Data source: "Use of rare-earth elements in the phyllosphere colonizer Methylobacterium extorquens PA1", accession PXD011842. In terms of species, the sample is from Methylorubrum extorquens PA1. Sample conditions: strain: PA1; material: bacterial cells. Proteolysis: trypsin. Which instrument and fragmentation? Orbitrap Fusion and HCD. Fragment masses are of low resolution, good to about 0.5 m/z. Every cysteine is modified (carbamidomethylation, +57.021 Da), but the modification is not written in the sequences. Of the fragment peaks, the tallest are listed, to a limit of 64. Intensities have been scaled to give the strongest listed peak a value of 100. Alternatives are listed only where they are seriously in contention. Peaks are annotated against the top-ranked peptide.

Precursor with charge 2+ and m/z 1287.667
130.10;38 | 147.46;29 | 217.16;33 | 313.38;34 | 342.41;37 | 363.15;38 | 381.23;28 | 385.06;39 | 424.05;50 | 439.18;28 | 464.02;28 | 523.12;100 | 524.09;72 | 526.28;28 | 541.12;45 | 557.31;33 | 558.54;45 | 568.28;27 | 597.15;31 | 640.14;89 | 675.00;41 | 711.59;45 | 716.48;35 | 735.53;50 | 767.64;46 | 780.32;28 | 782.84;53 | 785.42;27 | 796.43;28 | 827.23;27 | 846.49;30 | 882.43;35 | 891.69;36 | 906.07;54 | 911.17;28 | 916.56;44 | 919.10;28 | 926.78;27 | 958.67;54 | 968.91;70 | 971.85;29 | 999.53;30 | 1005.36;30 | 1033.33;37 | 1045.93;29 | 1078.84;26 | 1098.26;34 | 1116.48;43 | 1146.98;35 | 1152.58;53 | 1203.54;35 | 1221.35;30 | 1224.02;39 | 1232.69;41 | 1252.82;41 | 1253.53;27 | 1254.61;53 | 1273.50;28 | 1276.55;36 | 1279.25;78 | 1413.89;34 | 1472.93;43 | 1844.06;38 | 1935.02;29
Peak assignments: 147.46 y1, 558.54 y5, 827.23 y8, 999.53 y10, 1413.89 y14, 882.43 y17++, 1935.02 y19, 541.12 b6, 640.14 b7, 424.05 b5-H2O, 523.12 b6-H2O
Candidate: [Gln->pyro-Glu]-QADGSVVATYGETTVLATVVAGKEPK (confidence 0.90)
Modifications: cyclisation to pyroglutamate on the N-terminus; Molecular formula: C113H184N28O40